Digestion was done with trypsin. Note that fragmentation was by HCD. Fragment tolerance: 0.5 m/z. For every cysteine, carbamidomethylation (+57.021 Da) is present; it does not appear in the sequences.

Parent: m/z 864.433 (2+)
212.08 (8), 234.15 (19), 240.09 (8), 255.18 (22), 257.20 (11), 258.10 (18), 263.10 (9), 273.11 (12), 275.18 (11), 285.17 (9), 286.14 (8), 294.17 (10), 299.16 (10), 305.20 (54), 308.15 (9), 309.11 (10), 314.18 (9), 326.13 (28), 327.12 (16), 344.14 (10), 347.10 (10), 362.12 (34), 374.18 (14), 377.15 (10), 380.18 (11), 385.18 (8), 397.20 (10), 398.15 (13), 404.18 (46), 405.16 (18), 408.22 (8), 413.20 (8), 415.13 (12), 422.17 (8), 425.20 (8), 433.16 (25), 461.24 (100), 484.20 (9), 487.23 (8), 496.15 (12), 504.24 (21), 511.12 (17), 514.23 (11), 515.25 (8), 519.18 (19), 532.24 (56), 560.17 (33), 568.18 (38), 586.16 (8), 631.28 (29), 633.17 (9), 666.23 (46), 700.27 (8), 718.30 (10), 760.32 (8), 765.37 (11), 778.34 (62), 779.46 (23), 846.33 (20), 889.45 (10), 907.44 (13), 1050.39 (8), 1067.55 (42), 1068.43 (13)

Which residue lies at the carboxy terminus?
Lysine, i.e. K.

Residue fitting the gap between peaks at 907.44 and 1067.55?
Gap 160.11: cysteine (C) with carbamidomethylation, residue mass 160.03.

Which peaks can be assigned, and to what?
275.18: y2, 374.18: y3, 511.12: y4, 568.18: y5, 778.34: y7, 907.44: y8, 1067.55: y9, 285.17: b3, 514.23: b6, 760.32: y7-H2O, 1050.39: y9-NH3, 425.20: b5-H2O, 496.15: b6-H2O, 314.18: a4, 415.13: a5, 633.17: a7, 1068.43: y9 iso1

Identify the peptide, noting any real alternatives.
AVNGTAFCEPIGHVQK
P(correct): 0.99
Other possibilities: n/a

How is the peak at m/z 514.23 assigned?
The peak at m/z 514.23 is the ion b6, which here means the first 6 residues (AVNGTA), charge 1+.